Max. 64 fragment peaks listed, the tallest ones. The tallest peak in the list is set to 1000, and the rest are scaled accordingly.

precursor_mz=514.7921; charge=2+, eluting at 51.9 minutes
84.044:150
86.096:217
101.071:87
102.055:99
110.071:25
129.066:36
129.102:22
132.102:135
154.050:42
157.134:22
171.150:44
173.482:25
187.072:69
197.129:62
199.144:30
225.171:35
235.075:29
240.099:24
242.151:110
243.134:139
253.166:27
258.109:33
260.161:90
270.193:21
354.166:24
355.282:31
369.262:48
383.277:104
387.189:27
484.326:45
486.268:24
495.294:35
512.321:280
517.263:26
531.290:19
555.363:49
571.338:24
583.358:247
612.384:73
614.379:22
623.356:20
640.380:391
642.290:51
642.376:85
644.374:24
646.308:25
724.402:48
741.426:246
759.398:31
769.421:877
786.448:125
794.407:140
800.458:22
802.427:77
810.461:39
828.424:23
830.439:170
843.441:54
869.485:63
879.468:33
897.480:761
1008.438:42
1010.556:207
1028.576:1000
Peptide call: RLIEAGEQL (confidence 99%)
PTMs: none
Precursor error: +3.3 ppm
Explained intensity: 77%
Measured neutral mass: 1027.570 Da
Order not shown by the fragments: R1-L2
Peak labels:
84.044:150 [immonium E-H2O]
86.096:217 [immonium L/I]
101.071:87 [immonium Q]
102.055:99 [immonium E]
110.071:25 [unknown]
129.066:36 [internal AG]
129.102:22 [unknown]
132.102:135 [y1]
154.050:42 [unknown]
157.134:22 [unknown]
171.150:44 [unknown]
173.482:25 [unknown]
187.072:69 [internal GE]
197.129:62 [unknown]
199.144:30 [unknown]
225.171:35 [unknown]
235.075:29 [unknown]
240.099:24 [internal EQ-H2O]
242.151:110 [y2-H2O]
243.134:139 [y2-NH3]
253.166:27 [b2-NH3]
258.109:33 [internal EQ]
260.161:90 [y2]
270.193:21 [b2]
354.166:24 [unknown]
355.282:31 [a3]
369.262:48 [unknown]
383.277:104 [b3]
387.189:27 [unknown]
484.326:45 [a4]
486.268:24 [unknown]
495.294:35 [b4-NH3]
512.321:280 [b4]
517.263:26 [y5]
531.290:19 [unknown]
555.363:49 [a5]
571.338:24 [unknown]
583.358:247 [b5]
612.384:73 [a6]
614.379:22 [unknown]
623.356:20 [b6-NH3]
640.380:391 [b6]
642.290:51 [unknown]
642.376:85 [unknown]
644.374:24 [unknown]
646.308:25 [y6]
724.402:48 [unknown]
741.426:246 [a7]
759.398:31 [unknown]
769.421:877 [b7]
786.448:125 [unknown]
794.407:140 [unknown]
800.458:22 [unknown]
802.427:77 [unknown]
810.461:39 [unknown]
828.424:23 [unknown]
830.439:170 [unknown]
843.441:54 [unknown]
869.485:63 [a8]
879.468:33 [b8-H2O]
897.480:761 [b8]
1008.438:42 [unknown]
1010.556:207 [unknown]
1028.576:1000 [prec]

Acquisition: The sample was prepared from Homo sapiens. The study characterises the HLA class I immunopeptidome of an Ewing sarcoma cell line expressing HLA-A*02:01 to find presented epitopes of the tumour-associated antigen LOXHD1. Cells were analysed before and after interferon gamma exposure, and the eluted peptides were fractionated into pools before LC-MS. Experimental condition: run type: fraction series; strain: SK-N-MC expressing HLA-A*02:01; material: cells; health: Ewing sarcoma; treatment: untreated; extract: HLA class I peptides (bb7.2 immunoprecipitation); fraction: 7. Sample preparation did not include digestion with a protease. Data acquired on Orbitrap Fusion.